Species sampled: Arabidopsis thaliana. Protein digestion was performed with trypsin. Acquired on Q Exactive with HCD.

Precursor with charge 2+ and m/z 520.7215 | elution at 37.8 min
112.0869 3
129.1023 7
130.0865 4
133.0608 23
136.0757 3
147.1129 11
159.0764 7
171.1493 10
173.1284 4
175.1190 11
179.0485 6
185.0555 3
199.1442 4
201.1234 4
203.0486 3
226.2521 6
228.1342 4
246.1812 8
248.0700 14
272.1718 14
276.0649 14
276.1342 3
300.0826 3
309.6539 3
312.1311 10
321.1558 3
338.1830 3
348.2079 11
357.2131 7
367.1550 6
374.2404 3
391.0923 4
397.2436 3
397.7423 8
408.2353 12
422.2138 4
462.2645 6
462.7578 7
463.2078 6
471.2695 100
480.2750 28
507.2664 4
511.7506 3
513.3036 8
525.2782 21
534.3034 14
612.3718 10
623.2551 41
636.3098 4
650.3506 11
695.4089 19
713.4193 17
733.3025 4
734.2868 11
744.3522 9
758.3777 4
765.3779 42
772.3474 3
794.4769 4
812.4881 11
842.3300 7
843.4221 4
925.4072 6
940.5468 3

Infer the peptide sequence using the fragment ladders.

With m/z 520.7215 and charge 2+, the precursor has a neutral mass of 1039.428 Da.

y-ion ladder, read starting at the C-terminus, from H2O plus a proton (19.018):
y1 147.1129: +128.0951 = K
y2 246.1812: +99.0683 = V
y3 374.2404: +128.0592 = Q
y5 650.3506: +276.1102 = a mass that would fit E + F
y6 765.3779: +115.0273 = D
y7 925.4072: +160.0293 = C(+57.02)
Remaining mass between the last y ion and MH+: 115.03 = perhaps D

Series: b; read from: N-terminus; start: a proton (1.007):
b2 276.0649: +275.0576 = a mass that would fit C(+57.02) + D
b3 391.0923: +115.0274 = D

Combined: [115.03 Da]C[Carbamidomethyl]D[276.1102 Da]QVK. These steps give only the mass of each gap.

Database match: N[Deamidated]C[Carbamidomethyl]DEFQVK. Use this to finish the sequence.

115.03: N[Deamidated], 115.027 by calculation
276.1102: EF, 276.111 by calculation
Whole peptide: calculated 1039.428 Da, measured 1039.428.

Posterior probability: 0.99
Ions assigned: y1-H2O = 129.1023 | y1-NH3 = 130.0865 | y1 = 147.1129 | y2 = 246.1812 | a2 = 248.0700 | b2 = 276.0649 | y3-NH3 = 357.2131 | y3 = 374.2404 | b3 = 391.0923 | y7++ = 463.2078 | y5 = 650.3506 | y6 = 765.3779 | y7 = 925.4072